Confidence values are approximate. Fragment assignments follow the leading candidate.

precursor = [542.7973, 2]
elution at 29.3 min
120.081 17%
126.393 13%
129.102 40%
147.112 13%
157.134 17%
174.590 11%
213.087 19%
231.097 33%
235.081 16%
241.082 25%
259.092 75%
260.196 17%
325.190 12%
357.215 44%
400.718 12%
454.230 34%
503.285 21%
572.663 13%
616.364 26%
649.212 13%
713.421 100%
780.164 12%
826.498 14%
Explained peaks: 147.112 is y1 +K, 260.196 is y2 +L, 503.285 is y4 +NE, 616.364 is y5 +I, 713.421 is y6 +P, 357.215 is y6++, 826.498 is y7 +I, 259.092 is b2 +EE, 129.102 is y1-H2O, 241.082 is b2-H2O, 231.097 is a2, 454.230 is internal PINE
Possible sequences: {"EEIPINELK": "99%"}
Molecular formula: C48H81N11O17 | Calculated monoisotopic mass: 1083.5812 Da | Precursor mass error: -1.1 ppm | Intensity explained: 74% | Bond coverage: 6 of 8 | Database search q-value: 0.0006 | Observed mass: 1083.580 Da | Order not fixed by the main ion series: N6-E7

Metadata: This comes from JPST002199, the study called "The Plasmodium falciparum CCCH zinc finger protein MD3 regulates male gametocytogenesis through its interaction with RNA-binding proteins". Cleavage enzyme: trypsin. The spectra were recorded with HCD fragmentation.